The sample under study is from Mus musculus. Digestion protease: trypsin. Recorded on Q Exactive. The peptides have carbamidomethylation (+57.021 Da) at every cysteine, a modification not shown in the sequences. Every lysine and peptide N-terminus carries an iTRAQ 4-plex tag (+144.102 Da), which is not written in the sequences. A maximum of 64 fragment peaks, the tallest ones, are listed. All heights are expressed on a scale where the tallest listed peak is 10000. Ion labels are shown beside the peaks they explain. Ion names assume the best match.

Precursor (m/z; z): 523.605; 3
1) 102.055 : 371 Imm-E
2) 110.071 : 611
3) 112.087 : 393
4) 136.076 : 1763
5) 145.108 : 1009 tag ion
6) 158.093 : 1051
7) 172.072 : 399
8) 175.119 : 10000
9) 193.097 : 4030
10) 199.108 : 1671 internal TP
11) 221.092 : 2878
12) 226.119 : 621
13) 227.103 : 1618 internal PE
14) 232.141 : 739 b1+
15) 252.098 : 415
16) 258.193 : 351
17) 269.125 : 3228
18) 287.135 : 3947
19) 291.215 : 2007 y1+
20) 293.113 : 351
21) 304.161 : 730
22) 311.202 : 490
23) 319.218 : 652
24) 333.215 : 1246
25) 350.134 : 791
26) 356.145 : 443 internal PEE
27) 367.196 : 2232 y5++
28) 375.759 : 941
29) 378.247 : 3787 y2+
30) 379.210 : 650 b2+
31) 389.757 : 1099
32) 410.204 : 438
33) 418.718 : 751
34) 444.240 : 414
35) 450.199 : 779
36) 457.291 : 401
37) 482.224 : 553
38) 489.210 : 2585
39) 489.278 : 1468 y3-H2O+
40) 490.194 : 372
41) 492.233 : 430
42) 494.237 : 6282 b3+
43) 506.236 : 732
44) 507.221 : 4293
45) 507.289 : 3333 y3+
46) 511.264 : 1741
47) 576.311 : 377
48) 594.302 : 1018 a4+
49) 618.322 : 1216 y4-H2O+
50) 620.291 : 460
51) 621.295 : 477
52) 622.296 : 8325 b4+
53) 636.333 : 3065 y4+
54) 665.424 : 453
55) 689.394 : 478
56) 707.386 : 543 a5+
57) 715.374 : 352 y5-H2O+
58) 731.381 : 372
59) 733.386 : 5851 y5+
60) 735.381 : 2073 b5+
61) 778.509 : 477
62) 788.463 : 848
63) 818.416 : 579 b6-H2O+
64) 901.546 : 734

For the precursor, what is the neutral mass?
1567.793 Da; that is (m/z − 1.00728) times 3.

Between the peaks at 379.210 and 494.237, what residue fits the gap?
The residue mass of aspartate (D) is 115.027, which matches the gap of 115.027.

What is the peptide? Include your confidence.
SFDQLTPEESK
Reliability: 99%

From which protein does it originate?
Calumenin (Calu, O35887), residues 60 to 70.

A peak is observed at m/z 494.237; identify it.
That's b3+ at m/z 494.237, in other words the first 3 residues (SFD), charge 1+.